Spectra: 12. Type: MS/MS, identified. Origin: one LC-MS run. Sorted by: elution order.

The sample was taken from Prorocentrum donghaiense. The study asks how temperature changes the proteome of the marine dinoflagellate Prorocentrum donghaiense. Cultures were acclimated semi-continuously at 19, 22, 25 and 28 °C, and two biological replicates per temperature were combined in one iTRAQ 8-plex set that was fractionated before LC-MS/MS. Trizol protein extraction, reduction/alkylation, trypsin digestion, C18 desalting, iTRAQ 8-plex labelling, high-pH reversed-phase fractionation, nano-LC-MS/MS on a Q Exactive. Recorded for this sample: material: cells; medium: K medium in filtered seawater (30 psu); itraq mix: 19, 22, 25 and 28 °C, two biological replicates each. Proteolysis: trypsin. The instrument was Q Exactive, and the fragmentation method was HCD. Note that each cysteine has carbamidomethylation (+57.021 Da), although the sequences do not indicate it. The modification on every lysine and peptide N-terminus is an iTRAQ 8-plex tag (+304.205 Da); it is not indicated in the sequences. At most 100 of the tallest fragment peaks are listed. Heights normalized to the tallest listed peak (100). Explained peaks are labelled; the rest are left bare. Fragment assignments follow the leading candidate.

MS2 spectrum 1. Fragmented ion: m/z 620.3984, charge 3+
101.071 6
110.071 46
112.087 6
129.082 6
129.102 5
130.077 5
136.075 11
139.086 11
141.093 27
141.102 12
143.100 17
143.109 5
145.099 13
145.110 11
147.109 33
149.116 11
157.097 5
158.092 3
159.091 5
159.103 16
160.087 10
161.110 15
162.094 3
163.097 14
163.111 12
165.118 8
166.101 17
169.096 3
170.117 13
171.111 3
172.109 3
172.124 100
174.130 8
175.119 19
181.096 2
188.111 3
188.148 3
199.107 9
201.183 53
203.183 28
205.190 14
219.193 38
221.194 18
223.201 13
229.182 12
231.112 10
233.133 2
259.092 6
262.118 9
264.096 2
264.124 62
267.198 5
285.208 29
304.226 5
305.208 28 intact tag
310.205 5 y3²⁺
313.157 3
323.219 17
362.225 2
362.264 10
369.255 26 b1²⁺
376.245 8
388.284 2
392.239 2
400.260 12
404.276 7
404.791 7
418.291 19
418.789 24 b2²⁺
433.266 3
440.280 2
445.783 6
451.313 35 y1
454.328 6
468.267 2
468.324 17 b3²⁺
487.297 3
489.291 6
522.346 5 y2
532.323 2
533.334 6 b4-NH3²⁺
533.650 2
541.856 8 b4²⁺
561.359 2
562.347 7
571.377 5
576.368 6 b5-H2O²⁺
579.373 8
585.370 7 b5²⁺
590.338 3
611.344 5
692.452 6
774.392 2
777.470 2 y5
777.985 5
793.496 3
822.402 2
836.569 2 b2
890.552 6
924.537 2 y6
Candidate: KVVFSAPAK 90%
Matched intensity: 15%
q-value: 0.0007

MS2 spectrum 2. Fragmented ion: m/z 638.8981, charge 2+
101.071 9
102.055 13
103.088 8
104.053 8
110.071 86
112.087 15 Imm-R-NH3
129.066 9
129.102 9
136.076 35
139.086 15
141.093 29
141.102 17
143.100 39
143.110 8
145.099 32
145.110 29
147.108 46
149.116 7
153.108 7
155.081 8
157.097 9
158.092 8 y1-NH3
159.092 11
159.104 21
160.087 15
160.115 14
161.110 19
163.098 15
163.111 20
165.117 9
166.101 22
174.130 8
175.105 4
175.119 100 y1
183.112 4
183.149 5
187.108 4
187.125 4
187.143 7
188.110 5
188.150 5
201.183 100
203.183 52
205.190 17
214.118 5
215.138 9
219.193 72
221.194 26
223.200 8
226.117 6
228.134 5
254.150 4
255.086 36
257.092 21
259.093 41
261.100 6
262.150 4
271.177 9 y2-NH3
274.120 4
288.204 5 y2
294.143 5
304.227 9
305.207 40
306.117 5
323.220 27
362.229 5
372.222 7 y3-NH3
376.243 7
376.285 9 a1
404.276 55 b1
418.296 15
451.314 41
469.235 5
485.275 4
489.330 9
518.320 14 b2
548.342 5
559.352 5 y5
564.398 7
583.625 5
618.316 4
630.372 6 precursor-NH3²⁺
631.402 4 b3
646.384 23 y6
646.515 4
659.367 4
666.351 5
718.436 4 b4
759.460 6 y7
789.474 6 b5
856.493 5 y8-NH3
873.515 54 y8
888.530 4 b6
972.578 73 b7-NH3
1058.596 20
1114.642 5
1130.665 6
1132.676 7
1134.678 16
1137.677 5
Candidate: VNLSAVTLR 99%
Matched intensity: 24%
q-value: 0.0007

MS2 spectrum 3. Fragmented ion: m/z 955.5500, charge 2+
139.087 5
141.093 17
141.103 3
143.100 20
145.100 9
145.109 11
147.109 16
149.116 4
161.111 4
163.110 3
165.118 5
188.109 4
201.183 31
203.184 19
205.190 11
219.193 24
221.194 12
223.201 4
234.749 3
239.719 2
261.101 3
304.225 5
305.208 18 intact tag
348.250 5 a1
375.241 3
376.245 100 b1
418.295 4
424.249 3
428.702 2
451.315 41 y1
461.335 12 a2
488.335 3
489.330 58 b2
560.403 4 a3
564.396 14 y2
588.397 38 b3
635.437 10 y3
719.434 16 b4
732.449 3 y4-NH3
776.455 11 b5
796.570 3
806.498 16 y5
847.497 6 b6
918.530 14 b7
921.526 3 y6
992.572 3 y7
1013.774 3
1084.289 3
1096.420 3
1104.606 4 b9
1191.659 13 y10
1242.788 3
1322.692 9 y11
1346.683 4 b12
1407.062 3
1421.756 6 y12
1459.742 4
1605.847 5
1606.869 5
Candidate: AIVMGAAADGNALK 99%
Matched intensity: 61%
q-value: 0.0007

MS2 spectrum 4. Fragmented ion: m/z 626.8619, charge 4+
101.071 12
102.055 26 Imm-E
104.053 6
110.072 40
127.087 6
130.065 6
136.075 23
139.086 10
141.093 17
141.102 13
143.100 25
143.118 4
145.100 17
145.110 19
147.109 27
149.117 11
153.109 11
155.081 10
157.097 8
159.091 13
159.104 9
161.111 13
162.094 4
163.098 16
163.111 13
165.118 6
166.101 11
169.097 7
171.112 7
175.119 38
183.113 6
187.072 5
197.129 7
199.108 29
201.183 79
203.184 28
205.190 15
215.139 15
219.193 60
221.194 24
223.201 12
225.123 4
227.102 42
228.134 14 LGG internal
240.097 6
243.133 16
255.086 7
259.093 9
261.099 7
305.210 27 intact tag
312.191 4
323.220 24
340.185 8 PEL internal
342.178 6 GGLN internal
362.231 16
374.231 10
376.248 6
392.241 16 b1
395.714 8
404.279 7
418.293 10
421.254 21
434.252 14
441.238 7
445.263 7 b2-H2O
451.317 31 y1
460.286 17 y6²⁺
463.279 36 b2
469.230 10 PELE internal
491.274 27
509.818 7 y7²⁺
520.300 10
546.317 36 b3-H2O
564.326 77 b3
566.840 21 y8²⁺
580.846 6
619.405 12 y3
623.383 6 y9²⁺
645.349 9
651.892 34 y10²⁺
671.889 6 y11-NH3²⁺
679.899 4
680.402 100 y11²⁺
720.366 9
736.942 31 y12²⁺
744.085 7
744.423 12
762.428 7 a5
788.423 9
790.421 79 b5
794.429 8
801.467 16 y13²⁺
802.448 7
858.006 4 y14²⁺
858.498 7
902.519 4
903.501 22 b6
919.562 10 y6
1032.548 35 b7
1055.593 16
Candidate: SATPELELGGLNVGSRPAK 99%
Matched intensity: 40%
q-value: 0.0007

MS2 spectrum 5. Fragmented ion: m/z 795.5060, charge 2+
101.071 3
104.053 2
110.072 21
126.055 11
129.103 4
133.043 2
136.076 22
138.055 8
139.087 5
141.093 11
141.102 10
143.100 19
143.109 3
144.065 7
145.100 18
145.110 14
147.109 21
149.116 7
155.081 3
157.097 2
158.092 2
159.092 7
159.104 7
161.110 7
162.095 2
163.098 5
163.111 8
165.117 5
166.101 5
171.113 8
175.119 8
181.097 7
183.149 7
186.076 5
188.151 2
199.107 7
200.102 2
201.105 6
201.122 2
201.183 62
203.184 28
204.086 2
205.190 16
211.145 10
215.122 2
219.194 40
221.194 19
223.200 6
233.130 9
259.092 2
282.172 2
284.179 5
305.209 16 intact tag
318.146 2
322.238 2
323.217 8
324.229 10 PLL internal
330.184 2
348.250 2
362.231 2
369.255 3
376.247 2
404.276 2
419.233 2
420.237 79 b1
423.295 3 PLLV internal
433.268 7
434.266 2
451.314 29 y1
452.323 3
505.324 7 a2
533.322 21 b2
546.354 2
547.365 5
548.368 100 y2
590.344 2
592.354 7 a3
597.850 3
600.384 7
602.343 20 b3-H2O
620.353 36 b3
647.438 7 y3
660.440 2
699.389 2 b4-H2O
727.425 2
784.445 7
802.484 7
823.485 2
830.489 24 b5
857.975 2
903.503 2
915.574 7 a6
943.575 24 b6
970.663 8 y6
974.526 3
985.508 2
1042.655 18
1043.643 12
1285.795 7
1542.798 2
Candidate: DLSPLLVPK 99%
Matched intensity: 39%
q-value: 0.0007

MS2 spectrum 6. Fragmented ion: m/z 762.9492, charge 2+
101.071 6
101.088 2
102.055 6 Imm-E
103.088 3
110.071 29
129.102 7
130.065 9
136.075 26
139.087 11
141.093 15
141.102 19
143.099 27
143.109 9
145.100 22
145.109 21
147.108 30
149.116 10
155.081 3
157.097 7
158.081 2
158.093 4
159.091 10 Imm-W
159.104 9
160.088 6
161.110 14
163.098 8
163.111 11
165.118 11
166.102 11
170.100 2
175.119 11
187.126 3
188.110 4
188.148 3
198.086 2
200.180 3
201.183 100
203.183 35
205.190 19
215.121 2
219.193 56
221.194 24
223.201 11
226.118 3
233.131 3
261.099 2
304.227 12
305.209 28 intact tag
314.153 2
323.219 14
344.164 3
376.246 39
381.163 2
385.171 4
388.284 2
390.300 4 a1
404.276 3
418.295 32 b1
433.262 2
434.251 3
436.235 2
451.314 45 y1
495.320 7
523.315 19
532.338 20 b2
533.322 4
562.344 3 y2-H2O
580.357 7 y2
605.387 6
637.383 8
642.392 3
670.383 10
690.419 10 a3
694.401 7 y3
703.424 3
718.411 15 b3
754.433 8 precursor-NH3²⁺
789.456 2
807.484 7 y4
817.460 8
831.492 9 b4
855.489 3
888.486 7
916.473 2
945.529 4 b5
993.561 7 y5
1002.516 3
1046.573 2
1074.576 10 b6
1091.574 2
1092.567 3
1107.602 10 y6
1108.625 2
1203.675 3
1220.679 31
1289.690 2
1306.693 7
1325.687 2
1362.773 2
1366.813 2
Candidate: LNWLNEK 99%
Matched intensity: 22%
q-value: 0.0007

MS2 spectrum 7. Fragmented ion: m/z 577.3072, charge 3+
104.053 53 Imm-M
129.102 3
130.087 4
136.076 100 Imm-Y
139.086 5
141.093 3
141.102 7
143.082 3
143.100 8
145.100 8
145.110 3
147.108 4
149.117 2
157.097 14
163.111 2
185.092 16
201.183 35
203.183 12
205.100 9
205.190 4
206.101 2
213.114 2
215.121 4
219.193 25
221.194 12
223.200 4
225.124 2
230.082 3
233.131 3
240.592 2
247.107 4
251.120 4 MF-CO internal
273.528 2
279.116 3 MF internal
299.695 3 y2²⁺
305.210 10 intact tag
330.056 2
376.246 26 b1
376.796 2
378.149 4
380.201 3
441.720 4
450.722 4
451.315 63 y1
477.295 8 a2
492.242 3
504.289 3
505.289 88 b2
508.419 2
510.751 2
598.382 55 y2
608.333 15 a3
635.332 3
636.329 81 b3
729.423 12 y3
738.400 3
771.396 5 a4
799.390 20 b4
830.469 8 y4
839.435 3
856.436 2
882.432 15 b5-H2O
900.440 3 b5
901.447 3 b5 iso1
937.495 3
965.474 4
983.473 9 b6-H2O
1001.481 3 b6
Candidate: AEMYTTMFK 99%
Matched intensity: 70%
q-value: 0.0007

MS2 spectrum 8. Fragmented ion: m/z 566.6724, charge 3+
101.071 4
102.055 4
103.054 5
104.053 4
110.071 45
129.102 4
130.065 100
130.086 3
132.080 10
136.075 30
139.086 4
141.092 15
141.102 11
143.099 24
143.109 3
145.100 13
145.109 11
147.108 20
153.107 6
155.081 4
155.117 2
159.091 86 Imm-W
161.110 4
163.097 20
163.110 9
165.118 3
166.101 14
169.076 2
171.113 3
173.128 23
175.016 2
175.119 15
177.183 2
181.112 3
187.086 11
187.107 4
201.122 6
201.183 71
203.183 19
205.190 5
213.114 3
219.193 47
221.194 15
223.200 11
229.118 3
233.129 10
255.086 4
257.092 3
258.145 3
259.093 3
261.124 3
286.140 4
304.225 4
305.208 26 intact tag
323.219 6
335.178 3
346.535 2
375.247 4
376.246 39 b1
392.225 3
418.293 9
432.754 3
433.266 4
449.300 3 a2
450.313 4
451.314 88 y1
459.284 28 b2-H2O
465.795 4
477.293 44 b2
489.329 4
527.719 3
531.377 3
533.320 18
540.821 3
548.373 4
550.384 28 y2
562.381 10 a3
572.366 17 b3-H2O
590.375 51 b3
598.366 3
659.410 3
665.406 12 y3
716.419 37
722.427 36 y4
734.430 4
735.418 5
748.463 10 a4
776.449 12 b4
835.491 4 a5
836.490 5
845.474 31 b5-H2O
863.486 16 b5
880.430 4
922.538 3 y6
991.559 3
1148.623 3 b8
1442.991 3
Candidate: ATLWSIGDVK 99%
Matched intensity: 41%
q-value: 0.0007

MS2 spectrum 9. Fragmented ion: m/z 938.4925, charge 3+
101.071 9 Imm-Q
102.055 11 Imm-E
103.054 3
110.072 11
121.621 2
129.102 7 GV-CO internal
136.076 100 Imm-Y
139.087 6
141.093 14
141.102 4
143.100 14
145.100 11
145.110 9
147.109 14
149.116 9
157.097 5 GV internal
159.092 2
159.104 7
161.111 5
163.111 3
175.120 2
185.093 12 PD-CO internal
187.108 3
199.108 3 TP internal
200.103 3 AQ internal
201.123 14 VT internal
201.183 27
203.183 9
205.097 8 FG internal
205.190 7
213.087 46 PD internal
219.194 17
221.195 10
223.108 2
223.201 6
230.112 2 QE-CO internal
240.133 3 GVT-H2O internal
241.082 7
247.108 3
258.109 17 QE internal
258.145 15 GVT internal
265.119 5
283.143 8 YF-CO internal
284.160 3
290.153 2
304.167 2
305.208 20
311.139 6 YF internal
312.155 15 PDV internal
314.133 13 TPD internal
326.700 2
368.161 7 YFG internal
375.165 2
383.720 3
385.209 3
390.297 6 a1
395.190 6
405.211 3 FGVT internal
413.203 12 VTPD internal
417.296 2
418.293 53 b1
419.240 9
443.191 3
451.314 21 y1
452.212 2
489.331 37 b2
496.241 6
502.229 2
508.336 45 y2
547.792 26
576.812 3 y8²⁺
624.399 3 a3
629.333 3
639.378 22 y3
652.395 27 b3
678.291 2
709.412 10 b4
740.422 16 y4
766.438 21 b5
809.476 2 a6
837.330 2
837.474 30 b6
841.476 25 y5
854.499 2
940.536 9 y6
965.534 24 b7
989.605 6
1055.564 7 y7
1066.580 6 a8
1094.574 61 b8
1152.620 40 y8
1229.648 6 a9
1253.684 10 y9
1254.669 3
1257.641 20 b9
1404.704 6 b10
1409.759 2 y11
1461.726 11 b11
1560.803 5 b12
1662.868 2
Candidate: IAYGGAQEYFGVTPDVTTMGK 99%
Matched intensity: 72%
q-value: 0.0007

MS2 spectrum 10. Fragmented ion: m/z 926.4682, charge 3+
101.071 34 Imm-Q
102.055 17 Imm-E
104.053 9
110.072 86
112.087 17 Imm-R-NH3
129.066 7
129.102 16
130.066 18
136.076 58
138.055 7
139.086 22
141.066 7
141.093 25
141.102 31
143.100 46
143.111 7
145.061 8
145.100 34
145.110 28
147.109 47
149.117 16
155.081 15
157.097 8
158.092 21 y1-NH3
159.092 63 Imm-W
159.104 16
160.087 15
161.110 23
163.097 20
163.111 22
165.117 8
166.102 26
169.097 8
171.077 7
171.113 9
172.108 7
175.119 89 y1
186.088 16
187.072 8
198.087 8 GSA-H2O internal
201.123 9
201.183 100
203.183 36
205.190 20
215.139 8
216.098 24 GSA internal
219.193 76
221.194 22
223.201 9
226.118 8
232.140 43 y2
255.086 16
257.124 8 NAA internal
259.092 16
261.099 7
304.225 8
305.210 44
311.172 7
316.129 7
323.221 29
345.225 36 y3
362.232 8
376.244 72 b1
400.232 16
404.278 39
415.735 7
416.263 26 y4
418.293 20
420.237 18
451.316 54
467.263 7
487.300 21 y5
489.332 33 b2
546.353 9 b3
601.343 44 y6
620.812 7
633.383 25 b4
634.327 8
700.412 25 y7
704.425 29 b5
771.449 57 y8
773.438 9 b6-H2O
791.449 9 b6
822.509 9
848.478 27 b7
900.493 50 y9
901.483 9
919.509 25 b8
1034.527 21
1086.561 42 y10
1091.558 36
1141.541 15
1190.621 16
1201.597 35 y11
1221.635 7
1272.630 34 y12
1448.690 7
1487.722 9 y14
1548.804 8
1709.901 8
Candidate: AIGSASGANGVTSQADWEAVNAALGR 90%
Matched intensity: 40%
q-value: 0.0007

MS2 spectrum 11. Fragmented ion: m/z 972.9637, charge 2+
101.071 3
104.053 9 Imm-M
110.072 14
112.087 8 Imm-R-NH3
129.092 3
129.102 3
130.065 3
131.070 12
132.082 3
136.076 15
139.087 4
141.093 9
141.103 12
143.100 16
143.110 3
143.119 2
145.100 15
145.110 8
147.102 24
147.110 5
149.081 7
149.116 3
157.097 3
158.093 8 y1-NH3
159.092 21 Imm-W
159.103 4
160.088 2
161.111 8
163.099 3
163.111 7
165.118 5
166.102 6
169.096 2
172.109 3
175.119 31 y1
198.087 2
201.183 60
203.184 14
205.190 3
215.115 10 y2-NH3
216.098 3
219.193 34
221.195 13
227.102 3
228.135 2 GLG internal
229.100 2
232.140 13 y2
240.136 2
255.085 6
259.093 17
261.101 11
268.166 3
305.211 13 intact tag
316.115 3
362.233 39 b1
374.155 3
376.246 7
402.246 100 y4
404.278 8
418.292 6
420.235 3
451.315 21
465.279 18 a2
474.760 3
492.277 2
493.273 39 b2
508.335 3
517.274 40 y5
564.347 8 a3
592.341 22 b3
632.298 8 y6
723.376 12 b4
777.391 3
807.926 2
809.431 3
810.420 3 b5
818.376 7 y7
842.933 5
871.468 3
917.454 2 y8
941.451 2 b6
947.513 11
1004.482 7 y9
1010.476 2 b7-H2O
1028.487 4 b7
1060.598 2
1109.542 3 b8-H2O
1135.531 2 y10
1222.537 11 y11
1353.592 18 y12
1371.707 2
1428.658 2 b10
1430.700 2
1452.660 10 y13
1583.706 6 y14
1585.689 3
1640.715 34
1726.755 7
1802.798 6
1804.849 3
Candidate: GMVMSMSVWDDGLGR 99%
Matched intensity: 48%
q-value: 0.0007

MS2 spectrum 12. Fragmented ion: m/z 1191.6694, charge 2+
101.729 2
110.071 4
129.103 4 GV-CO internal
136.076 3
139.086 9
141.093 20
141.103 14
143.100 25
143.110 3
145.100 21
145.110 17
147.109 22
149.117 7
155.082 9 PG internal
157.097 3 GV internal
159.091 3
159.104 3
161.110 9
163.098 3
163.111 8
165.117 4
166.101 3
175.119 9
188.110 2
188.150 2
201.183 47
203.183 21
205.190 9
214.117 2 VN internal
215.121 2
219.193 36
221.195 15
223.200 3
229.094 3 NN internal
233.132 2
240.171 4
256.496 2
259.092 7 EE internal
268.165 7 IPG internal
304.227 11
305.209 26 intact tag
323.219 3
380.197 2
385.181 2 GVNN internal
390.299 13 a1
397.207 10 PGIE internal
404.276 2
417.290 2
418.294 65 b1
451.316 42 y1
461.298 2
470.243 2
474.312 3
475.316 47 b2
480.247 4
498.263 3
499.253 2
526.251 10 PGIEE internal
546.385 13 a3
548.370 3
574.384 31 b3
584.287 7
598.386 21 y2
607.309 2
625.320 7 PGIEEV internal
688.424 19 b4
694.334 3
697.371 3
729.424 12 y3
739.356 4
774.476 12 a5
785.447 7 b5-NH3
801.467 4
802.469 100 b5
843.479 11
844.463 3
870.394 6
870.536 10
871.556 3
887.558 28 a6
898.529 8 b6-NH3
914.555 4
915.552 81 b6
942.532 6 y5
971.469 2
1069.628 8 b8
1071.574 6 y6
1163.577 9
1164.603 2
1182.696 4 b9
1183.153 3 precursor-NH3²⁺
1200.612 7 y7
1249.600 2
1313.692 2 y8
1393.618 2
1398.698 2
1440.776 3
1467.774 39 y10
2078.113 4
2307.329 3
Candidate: LGVNNIPGIEEVNMFK 99%
Matched intensity: 59%
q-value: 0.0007